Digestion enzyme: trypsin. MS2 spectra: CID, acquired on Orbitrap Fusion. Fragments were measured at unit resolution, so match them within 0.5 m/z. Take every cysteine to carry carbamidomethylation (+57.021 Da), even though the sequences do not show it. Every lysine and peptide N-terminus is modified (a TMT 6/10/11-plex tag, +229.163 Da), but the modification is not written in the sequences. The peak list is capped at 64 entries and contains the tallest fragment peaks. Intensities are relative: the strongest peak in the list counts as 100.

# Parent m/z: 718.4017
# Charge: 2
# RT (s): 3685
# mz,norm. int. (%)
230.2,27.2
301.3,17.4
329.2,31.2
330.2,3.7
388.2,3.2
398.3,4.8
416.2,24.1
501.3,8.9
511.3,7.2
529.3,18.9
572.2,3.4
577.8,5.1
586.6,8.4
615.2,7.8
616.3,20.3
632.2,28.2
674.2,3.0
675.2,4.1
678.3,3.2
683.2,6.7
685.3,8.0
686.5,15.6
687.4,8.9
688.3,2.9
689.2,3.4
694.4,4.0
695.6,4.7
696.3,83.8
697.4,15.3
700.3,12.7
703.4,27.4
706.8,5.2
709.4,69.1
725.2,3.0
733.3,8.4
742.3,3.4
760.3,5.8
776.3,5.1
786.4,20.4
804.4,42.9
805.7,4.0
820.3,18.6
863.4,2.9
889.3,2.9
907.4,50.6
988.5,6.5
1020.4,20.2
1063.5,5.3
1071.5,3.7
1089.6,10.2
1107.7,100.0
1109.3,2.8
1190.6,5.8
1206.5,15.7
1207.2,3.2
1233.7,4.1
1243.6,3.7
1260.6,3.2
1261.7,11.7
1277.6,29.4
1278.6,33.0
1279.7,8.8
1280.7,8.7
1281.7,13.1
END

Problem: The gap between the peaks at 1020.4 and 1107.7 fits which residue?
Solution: A residue mass of 87.0, that of serine (S), matches the observed gap of 87.3.

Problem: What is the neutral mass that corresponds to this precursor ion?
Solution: 1434.789 Da [(m/z − 1.00728) × 2].

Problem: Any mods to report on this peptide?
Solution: No.

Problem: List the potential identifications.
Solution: VSLSSTPSTTAR
Posterior probability: 99%

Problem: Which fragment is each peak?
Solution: 1107.7 -> y11; 709.4 -> precursor-H2O²⁺; 907.4 -> y9; 804.4 -> b6; 329.2 -> b1; 632.2 -> y6; 703.4 -> b5; 416.2 -> b2; 786.4 -> b6-H2O; 616.3 -> b4; 1020.4 -> y10; 529.3 -> b3; 820.3 -> y8; 301.3 -> a1; 1261.7 -> b11; 1089.6 -> b9; 501.3 -> a3; 733.3 -> y7; 685.3 -> b5-H2O; 615.2 -> y6-NH3; 511.3 -> b3-H2O; 988.5 -> b8; 1190.6 -> b10; 398.3 -> b2-H2O; 1233.7 -> a11; 1243.6 -> b11-H2O; 1071.5 -> b9-H2O; 388.2 -> a2; 889.3 -> y9-H2O

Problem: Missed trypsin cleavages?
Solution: No missed sites.